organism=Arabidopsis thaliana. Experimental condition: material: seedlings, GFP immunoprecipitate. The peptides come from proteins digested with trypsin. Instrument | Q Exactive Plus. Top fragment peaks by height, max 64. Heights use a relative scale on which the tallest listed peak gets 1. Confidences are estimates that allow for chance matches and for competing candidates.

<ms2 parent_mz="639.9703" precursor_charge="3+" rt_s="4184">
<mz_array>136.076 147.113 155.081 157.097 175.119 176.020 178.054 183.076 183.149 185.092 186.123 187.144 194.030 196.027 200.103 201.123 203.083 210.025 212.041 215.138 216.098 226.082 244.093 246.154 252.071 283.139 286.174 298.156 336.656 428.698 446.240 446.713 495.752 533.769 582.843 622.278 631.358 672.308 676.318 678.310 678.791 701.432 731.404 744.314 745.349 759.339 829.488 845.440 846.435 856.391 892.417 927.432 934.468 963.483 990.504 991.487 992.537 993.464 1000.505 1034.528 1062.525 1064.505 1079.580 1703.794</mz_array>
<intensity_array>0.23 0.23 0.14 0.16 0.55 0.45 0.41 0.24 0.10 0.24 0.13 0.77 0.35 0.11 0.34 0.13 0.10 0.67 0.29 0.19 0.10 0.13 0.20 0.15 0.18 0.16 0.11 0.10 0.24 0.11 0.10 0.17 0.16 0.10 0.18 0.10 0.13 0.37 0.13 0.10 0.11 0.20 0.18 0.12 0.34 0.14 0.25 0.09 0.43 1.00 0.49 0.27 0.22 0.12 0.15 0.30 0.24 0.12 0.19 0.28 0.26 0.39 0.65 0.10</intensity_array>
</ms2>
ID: SRTPSSEFVAPSPGNNDR 90%
Modifications: none; Chemical formula: C79H124N26O30; Explained intensity: 29%; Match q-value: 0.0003; From protein: DEAD-box ATP-dependent RNA helicase 52 (RH52, Q9M2F9); Protein positions: 38-55; Order not shown by the fragments: S1-E7, P13-D17
Assigned peaks:
y8 856.391
y1 175.119
b8 892.417
y6 672.308
b7 745.349
b9 991.487
a10 1034.528
y9 927.432
b10 1062.525
y6^2 336.656
b8^2 446.713
y7 759.339
y8^2 428.698